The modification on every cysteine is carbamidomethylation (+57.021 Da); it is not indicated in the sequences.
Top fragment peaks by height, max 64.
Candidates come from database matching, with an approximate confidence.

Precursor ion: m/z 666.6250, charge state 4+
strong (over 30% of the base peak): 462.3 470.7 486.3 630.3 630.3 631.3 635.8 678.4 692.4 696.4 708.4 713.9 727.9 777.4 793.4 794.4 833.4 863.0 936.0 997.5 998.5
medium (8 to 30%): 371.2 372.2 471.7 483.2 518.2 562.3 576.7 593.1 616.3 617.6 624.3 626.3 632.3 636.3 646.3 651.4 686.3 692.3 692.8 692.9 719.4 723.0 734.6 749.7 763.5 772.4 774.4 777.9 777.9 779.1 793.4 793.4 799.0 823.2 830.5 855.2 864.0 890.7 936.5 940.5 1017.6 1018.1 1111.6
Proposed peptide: LKELKNGRLAM[Oxidation]IAVLGFYFQHAK
Confidence in the match: 99%
Monoisotopic mass: 2662.4781 Da | Matched intensity: 41% | Bonds covered: 10 of 22 | From protein: Chloroplast light-harvesting complex I protein (Lhca9, A8HPE0) | Order taken from the database: L1-E3, L4-A10, A13-V14, Q20-K23
Fragment ions: b3 at 371.2, b12³⁺ at 462.3, y7²⁺ or b8²⁺ at 470.7, y4 at 483.2, b10²⁺ at 562.3, y5 at 630.3, b11²⁺ at 635.8, b12²⁺ at 692.4, b6-H2O at 708.4, b13²⁺ or b19³⁺ at 727.9, b14²⁺ at 777.4, y6 at 793.4, y6 13C at 794.4, y15²⁺ or b16²⁺ at 863.0, b17²⁺ at 936.0, y7 at 940.5, y8 at 997.5, b18²⁺ at 1017.6

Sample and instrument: This one is from Euglena gracilis. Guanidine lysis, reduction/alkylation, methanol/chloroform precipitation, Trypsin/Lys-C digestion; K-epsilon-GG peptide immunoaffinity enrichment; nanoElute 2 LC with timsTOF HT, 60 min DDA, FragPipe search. The sample: strain: NIES-48; material: cells; treatment: anaerobic (sealed, dark, no shaking, 2 days); medium: nitrogen-free modified Cramer-Myers medium pH 3.5; extract: K-epsilon-GG ubiquitin remnant peptide enrichment; method: timsTOF HT, 60 min gradient, DDA. Protein cleavage by trypsin. Fragment m/z values are accurate only to about 0.5.